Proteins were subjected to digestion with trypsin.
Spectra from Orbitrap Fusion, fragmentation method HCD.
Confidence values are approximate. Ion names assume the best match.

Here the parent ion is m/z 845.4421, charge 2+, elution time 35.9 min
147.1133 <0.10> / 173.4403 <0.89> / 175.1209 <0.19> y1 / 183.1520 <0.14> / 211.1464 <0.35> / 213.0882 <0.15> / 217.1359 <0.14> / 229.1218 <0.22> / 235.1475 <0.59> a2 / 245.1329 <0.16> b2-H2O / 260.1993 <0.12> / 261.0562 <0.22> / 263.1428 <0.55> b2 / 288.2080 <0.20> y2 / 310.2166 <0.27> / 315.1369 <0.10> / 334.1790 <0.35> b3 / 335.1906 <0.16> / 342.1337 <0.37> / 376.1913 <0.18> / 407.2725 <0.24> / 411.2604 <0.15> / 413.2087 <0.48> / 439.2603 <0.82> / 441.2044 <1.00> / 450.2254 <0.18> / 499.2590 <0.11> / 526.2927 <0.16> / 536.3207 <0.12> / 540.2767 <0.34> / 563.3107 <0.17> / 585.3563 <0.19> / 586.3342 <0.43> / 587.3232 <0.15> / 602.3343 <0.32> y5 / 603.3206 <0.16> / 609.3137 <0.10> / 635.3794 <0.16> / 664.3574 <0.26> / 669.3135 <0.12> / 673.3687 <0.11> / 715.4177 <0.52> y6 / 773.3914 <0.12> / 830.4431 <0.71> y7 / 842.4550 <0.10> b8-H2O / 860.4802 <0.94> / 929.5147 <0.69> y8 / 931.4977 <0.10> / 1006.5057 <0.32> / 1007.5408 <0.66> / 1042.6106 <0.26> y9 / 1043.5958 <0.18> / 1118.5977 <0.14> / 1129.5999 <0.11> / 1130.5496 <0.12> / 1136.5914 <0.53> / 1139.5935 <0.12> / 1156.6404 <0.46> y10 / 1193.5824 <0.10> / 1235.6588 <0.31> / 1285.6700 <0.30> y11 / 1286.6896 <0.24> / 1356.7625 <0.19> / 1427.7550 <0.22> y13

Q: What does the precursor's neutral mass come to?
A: Neutral mass = 2 × (m/z − 1.00728) = 1688.870 Da.

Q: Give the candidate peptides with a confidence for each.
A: VYAAENLVDLANELR
Match confidence: 99%

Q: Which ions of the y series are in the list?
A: y1, y2, y5, y6, y7, y8, y9, y10, y11 and y13.

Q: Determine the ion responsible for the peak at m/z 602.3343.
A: It is y5 at m/z 602.3343: the last 5 residues (ANELR), charge 1+.

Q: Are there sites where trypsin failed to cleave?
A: The peptide contains none.

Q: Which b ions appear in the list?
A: b2 and b3.